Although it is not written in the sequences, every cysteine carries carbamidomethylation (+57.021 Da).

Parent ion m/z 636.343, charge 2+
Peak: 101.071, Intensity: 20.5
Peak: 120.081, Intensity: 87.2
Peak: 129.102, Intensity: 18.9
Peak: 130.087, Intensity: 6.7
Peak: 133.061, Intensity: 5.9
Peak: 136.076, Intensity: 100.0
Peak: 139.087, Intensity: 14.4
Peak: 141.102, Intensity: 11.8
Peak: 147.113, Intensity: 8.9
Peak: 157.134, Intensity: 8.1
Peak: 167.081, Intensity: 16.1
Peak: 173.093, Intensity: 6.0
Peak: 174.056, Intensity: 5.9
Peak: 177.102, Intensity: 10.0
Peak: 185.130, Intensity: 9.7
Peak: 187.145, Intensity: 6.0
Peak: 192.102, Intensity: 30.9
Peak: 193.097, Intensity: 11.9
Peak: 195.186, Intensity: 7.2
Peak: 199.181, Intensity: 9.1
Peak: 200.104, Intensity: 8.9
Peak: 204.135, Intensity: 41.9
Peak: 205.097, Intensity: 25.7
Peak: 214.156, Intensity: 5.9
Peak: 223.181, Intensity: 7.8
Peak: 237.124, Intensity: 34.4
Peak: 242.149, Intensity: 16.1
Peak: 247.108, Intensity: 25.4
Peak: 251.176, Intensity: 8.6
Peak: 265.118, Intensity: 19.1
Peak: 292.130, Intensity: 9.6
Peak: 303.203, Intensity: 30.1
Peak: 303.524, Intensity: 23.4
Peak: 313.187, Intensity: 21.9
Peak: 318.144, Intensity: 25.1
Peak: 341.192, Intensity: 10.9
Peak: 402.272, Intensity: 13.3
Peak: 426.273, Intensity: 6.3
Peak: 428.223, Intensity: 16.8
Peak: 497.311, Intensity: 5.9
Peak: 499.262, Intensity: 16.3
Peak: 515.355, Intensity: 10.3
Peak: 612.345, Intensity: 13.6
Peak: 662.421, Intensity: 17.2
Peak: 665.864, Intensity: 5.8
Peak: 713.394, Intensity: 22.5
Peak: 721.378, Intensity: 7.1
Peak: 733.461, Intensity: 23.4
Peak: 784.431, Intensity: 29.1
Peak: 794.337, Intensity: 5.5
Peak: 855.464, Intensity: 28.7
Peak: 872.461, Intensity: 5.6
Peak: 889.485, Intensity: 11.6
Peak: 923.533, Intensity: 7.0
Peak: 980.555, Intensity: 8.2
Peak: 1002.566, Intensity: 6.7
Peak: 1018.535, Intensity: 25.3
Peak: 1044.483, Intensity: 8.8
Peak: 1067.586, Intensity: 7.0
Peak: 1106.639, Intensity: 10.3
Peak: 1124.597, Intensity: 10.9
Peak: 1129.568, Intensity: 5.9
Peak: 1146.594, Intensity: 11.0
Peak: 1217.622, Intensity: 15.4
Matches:
1. FGSGW(kyn)AFLVVGK (90%)
Mods: oxidation to kynurenine on W5; Calculated mass: 1270.6710 Da; Residues whose order the peaks leave open: none
Fragment assignments:
Imm-F 120.08
y2 204.14
y3 303.20
b2 205.10
y7 733.46
y1-H2O 129.10
y6 662.42
y4 402.27
y11 1124.60
y5 515.36
a2 177.10
b3 292.13
y1 147.11
y9 980.56
y8 923.53
y10 1067.59
y1-NH3 130.09

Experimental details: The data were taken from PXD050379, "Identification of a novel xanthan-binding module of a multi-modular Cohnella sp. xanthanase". Biological source: Cohnella sp. The sample: strain: 56 VKM B-36720; genome: JAZDQE000000000; material: culture supernatant (secretome); extract: in-gel tryptic digest. Enzyme: trypsin. Recorded with HCD fragmentation (instrument: Q Exactive HF).